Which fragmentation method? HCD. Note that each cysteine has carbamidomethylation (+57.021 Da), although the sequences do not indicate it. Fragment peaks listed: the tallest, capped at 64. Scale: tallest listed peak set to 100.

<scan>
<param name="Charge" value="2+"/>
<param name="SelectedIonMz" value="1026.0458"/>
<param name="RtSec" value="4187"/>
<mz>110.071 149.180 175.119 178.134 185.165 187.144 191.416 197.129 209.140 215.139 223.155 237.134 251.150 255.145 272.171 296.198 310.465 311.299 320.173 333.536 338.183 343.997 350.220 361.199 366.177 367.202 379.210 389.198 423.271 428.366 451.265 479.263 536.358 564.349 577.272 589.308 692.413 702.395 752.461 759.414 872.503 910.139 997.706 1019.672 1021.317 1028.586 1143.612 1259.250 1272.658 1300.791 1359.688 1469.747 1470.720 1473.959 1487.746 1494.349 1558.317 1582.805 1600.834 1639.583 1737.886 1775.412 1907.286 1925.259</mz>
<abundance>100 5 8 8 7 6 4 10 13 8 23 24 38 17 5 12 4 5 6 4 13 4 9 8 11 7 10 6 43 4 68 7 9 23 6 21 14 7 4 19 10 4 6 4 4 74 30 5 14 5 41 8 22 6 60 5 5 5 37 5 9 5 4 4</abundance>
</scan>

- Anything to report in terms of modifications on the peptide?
  Yes. Modification(s): deamidation on N9.

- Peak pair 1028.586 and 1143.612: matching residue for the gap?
  The distance between the peaks is 115.026, which fits the residue mass of asparagine (N) with deamidation, 115.027.

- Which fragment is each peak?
  y1 +R 175.119; y2 +P 272.171; y5 +GPY 589.308; y6 +L 702.395; y7 +G 759.414; y8 +L 872.503; y10 +GV 1028.586; y11 +N(deam) 1143.612; y12 +E 1272.658; y13 +S 1359.688; y14 +Q 1487.746; y15 +L 1600.834; y16 +H 1737.886; b2 +IT 215.139; b4 +VH 451.265; b5 +L 564.349; b6 +Q 692.413; y2-NH3 255.145; y14-H2O 1469.747; y14-NH3 1470.720; y15-H2O 1582.805; b2-H2O 197.129; b3-H2O 296.198; a2 187.144; a4 423.271; a5 536.358; int. VH-CO 209.140; int. HL-CO 223.155; int. VH 237.134; int. HL 251.150; int. TVH-H2O 320.173; int. TVH 338.183; int. VHL 350.220; int. HLQ 379.210; H immonium 110.071

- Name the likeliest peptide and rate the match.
  ITVHLQSEN(deam)GVLGLGPYPR, probability 99%

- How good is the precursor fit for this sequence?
  A theoretical m/z of 1026.0496 puts the error at -3.7 ppm.